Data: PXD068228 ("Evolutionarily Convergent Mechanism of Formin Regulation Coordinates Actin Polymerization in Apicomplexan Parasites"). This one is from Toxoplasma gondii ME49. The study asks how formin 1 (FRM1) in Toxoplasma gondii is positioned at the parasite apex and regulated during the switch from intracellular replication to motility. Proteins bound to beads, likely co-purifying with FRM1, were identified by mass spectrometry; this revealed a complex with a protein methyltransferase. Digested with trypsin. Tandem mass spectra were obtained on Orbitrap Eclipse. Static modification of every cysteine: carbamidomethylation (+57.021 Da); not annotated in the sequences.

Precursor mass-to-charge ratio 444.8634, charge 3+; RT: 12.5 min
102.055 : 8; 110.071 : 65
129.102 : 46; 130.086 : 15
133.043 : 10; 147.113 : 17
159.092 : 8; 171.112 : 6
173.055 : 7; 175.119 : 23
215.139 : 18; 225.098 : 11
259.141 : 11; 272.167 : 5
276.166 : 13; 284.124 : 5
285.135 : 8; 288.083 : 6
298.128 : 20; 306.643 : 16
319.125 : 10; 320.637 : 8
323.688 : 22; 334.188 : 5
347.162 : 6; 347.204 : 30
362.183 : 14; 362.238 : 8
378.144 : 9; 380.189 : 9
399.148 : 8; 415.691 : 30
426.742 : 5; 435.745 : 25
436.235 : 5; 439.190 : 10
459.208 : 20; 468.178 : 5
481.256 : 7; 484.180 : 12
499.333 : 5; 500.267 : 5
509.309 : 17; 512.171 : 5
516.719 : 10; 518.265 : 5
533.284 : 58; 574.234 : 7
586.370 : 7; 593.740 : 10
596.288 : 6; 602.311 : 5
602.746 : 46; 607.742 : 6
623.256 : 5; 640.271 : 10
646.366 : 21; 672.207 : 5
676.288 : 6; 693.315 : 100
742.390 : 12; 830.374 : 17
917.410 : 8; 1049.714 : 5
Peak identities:
  175.12 y_1
  276.17 y_2
  347.20 y_3
  533.28 y_4
  693.32 y_5
  347.16 y_5++
  830.37 y_6
  415.69 y_6++
  917.41 y_7
  459.21 y_7++
  516.72 y_8++
  574.23 y_9++
  602.75 y_10++
  640.27 b_6
  320.64 b_6++
  259.14 y_2-NH3
  676.29 y_5-NH3
  593.74 y_10-H2O++
  284.12 b_3-NH3
  399.15 b_4-NH3
  439.19 parent-NH3+++
  173.06 internal GD
  225.10 internal SH
  288.08 internal GDD
  484.18 internal HCW
  110.07 imm H
  133.04 imm C(cam)
  159.09 imm W
Matches: {"KGDDSHCWATR": 0.99}
Modified residues: only the fixed ones | Monoisotopic mass: 1331.5677 Da | Error: +0.5 ppm | Bond coverage: 10 of 10 | Protein match: Rhoptry neck protein RON5 (RON5, S8ERS3) | Residues: 1549-1559 | Observed mass: 1331.568 Da | Order not fixed by the main ion series: none